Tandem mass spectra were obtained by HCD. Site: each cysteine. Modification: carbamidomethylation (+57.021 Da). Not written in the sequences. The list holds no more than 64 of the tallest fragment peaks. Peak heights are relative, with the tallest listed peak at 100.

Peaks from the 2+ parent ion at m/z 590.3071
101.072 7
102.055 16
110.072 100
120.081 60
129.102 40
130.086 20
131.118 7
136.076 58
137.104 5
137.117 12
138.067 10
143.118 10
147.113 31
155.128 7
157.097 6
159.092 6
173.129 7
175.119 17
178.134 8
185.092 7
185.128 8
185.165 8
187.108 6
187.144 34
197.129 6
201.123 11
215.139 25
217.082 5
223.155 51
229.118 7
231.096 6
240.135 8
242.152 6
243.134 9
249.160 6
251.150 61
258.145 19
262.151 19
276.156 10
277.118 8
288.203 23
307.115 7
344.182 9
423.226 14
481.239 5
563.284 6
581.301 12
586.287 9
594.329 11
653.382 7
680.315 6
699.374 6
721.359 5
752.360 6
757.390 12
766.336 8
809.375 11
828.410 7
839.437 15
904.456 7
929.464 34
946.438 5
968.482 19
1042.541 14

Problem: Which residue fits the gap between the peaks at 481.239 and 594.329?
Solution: A difference of 113.090 is observed; it matches leucine or isoleucine (L/I), residue mass 113.084.

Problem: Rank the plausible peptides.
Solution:
#1 HLTELYFEK | 99%

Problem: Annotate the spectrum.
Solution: {"102.055": "imm. E", "110.072": "imm. H", "120.081": "imm. F", "129.102": "y(1)-H2O", "130.086": "y(1)-NH3", "136.076": "imm. Y", "147.113": "y(1)", "187.144": "int LT-CO", "197.129": "int LT-H2O", "215.139": "int LT", "223.155": "a(2)", "231.096": "int TE", "243.134": "int EL", "251.150": "b(2)", "258.145": "y(2)-H2O", "276.156": "y(2)", "277.118": "int FE", "344.182": "int LTE", "423.226": "y(3)", "481.239": "b(4)", "581.301": "precursor-H2O²⁺", "586.287": "y(4)", "594.329": "b(5)", "699.374": "y(5)", "757.390": "b(6)", "828.410": "y(6)", "904.456": "b(7)", "929.464": "y(7)", "1042.541": "y(8)"}